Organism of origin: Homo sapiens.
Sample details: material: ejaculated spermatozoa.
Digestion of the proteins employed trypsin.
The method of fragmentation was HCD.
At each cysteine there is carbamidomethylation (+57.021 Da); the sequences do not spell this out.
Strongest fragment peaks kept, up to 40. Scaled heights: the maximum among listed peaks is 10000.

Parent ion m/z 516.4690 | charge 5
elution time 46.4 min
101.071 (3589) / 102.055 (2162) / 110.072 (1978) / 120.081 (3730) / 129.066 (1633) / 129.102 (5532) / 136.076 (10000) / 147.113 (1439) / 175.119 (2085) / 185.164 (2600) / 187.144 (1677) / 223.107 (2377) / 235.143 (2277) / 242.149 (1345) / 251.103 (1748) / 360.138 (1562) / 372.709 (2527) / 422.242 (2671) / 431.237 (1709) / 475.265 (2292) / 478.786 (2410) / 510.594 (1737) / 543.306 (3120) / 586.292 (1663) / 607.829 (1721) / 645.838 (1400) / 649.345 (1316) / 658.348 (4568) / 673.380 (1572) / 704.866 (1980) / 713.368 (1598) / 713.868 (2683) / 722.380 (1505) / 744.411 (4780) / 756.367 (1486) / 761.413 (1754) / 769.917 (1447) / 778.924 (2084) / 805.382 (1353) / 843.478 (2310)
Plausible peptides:
- KQGGSQSSYVLQTEELVANKQQR (prob. 0.99)
Calculated mass: 2577.3147 Da
Protein match: Semenogelin-1 (SEMG1, P04279)
Location: 186-208
Residues whose order the peaks leave open: K1-Q6, S7-V10, N19-K20
What each peak is: 101.071: immonium Q; 102.055: immonium E; 120.081: b2-H2O++; 136.076: immonium Y; 175.119: y1; 223.107: internal-SY-CO; 242.149: internal-LQ; 251.103: internal-SY; 360.138: internal-TEE; 372.709: y6++; 422.242: y7++; 431.237: y3; 478.786: y8++; 543.306: y9++; 586.292: b6; 607.829: y10++; 649.345: y11-H2O++; 658.348: y11++; 673.380: y5; 713.368: y12-H2O++; 713.868: y12-NH3++; 722.380: y12++; 744.411: y6; 769.917: y13-H2O++; 778.924: y13++; 843.478: y7